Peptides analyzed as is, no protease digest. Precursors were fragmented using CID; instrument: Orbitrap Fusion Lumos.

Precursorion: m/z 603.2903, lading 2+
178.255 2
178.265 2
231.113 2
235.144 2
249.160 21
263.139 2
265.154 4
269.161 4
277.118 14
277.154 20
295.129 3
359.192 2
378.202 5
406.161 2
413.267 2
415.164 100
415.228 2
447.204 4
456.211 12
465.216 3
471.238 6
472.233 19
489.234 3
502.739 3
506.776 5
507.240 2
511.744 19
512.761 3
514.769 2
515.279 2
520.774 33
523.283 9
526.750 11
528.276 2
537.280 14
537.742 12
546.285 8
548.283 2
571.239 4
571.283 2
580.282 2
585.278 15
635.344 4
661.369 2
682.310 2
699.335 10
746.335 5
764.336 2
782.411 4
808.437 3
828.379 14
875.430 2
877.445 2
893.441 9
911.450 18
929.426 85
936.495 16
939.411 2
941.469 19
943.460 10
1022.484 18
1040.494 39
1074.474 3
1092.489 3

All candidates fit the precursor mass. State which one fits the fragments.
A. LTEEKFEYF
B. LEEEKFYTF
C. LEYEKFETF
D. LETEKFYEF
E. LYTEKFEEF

Option E. Totals of matched b and y ions: 3 for A, 2 for B, 2 for C, 4 for D and 14 for E.

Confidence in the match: 0.99
Matched peaks: y_2 = 295.129, y_4 = 571.239, y_5 = 699.335, y_6 = 828.379, y_7 = 929.426, y_7^2+ = 465.216, y_8 = 1092.489, b_2 = 277.154, b_3 = 378.202, b_4 = 507.240, b_5 = 635.344, b_6 = 782.411, b_7 = 911.450, b_8 = 1040.494, y_2-H2O = 277.118, y_3-H2O = 406.161, y_5-NH3 = 682.310, y_7-H2O^2+ = 456.211, y_8-H2O = 1074.474, y_8-H2O^2+ = 537.742, b_4-H2O = 489.234, b_7-H2O = 893.441, b_8-H2O = 1022.484, b_8-H2O^2+ = 511.744, a_2 = 249.160, int(TEK) = 359.192